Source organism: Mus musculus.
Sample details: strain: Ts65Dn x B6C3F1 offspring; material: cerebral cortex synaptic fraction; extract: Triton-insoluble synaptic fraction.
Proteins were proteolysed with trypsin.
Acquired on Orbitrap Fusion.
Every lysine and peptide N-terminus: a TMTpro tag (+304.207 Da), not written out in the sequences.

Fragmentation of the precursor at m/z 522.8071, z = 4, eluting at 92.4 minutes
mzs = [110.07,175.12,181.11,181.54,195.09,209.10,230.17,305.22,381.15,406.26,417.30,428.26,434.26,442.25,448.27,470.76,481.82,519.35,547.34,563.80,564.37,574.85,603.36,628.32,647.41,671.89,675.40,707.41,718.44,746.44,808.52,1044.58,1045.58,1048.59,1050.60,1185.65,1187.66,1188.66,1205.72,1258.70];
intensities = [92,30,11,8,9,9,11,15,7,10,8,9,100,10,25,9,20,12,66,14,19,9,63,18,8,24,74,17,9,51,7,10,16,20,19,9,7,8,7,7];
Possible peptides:
1. ELQAHGADELLKR 99%
Molecular formula: C79[13C]14H156N22[15N]4O27 | Mass error: +0.4 ppm | Intensity explained: 83% | Protein's organism: Mus musculus
Explained peaks:
| m/z | ion |
|---|---|
| 434.26 | b1 |
| 110.07 | imm H |
| 675.40 | b3 |
| 547.34 | b2 |
| 603.36 | y8++ |
| 746.44 | b4 |
| 175.12 | y1 |
| 448.27 | y9+++ |
| 671.89 | y9++ |
| 481.82 | y5++ |
| 628.32 | b9++ |
| 707.41 | y10++ |
| 305.22 | whole tag |
| 563.80 | b8++ |
| 519.35 | a2 |
| 181.11 | internal AH-CO |
| 442.25 | b5++ |
| 406.26 | a1 |
| 718.44 | a4 |
| 195.09 | internal HG |
| 470.76 | b6++ |
| 574.85 | y7++ |
| 209.10 | internal AH |
| 647.41 | a3 |
| 417.30 | y4++ |
| 381.15 | internal HGAD |
| 1205.72 | y8 |